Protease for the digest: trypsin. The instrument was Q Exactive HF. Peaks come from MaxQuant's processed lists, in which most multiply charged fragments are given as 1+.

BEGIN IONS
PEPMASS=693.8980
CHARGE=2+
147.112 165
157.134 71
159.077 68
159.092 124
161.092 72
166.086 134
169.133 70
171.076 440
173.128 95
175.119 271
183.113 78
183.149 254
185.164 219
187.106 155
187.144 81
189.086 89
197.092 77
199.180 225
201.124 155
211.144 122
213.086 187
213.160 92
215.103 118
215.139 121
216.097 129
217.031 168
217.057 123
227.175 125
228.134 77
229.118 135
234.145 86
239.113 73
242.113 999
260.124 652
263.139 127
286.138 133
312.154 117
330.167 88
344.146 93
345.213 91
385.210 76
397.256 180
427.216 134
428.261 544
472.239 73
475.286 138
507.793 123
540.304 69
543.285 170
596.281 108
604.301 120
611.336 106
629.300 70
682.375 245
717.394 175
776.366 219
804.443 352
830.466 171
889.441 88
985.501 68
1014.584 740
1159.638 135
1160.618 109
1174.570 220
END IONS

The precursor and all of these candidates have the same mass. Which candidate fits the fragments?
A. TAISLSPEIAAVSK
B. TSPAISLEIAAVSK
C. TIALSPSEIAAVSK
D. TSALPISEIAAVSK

TSALPISEIAAVSK, listed as D.

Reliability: 99%
Fragment ions: y(1) (147.11), y(2) (234.15), y(5) (475.29), y(8) (804.44), y(10) (1014.58), y(10)(2+) (507.79), b(2) (189.09), b(3) (260.12), b(2)-H2O (171.08), b(3)-H2O (242.11), a(2) (161.09), internal-ISE-H2O (312.15), internal-ISE (330.17), internal-EIAA (385.21), internal-PISE (427.22), internal-PISEI (540.30), internal-PISEIA (611.34)